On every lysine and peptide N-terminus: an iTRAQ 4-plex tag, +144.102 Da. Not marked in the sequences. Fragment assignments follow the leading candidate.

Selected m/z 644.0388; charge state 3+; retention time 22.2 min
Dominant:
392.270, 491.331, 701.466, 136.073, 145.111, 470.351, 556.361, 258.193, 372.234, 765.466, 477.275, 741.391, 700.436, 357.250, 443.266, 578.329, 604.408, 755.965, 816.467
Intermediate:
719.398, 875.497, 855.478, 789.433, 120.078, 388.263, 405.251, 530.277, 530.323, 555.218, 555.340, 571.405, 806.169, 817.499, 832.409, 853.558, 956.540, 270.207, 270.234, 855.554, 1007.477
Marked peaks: y2 = 392.270, y3 = 491.331, y4 = 604.408, y5 = 701.466, y6 = 816.467, b1 = 258.193, b2 = 357.250, b3 = 470.351, b5 = 700.436, tag ion = 145.111
Candidate peptides:
#1 LVIETTANQDPLVTK, 0.99
Molecular formula: C80[13C]6H148N20[15N]2O27
Error: -4.2 ppm
Explained intensity: 40%
Protein match: Superoxide dismutase (COLO4_19443, A0A1R3J568)
Protein positions: 167-181
Neutral mass: 1929.095 Da
Order taken from the database: E4-T5, T6-Q9, T14-K15

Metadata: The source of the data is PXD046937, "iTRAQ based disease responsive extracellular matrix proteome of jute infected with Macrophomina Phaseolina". The sample was taken from Corchorus olitorius. Conditions of this sample: run type: fraction series; material: seedling extracellular matrix; extract: CaCl2-extracted cell wall proteins; itraq mix: uninfected control (114), Macrophomina phaseolina infected 24 h (115), 48 h (116), 96 h (117); fraction: SCX fraction 7. Proteins were digested with trypsin. Mass spectrometer used: TripleTOF 6600.